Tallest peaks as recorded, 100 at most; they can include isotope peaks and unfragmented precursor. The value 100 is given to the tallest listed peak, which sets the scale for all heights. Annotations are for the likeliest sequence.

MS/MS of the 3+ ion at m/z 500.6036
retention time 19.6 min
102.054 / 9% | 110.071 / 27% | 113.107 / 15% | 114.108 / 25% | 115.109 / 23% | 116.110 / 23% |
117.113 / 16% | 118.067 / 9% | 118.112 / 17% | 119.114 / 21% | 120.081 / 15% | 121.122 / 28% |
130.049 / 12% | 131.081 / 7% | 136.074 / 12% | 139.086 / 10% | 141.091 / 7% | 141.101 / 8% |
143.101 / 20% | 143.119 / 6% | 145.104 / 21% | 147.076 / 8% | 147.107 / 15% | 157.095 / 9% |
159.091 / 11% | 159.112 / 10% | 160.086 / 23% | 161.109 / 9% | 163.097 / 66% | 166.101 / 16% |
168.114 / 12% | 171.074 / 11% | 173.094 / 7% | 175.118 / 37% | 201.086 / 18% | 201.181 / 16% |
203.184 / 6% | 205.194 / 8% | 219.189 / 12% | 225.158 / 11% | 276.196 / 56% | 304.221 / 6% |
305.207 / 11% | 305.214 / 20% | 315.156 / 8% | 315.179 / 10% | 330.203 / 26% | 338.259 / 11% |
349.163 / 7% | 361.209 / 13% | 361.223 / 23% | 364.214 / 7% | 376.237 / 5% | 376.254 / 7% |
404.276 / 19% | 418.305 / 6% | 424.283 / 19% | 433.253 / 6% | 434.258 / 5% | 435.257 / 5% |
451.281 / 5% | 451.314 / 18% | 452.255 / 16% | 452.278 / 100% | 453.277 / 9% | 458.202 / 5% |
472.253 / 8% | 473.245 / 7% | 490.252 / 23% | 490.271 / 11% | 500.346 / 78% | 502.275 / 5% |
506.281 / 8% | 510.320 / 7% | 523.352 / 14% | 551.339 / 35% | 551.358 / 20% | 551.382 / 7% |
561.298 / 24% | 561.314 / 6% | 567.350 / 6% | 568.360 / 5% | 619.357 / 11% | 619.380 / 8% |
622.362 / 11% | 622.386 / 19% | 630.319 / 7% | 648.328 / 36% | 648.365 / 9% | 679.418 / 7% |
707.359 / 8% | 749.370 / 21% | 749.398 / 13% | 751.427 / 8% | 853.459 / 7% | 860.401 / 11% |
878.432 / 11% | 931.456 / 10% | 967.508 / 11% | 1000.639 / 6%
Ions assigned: imm(E) 102.054; reporter ion 113.107; reporter ion 114.108; reporter ion 115.109; reporter ion 116.110; reporter ion 117.113; reporter ion 118.112; reporter ion 119.114; reporter ion 121.122; y1 175.118; cleaved tag 305.214; y3 361.223; a1 424.283; b1 452.278; b1 13C 453.277; y4-H2O 472.253; y4 490.271; a2 523.352; b2 551.358; y5 561.298; b3 622.386; y6-H2O 630.319; y6 648.328; y7 749.370; b4 751.427; y8-H2O 860.401; y8 878.432; y9-H2O 931.456
Proposed sequence: [+304.2054]-FVAETSAESVR (confident, 99%)
Modifications: an iTRAQ 8-plex tag on the N-terminus
Elemental formula: C58[13C]7H106N17[15N]O22
Calculated mass: 1498.7934 Da
Bonds covered: 9 of 10
Residues whose order the peaks leave open: S9-V10

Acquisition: The sample was prepared from Thermococcus eurythermalis. Experimental condition: strain: A501; material: cells; medium: Thermococcales rich medium; genome: CP008887-CP008888. The proteins were cleaved with trypsin. The instrument was TripleTOF 5600.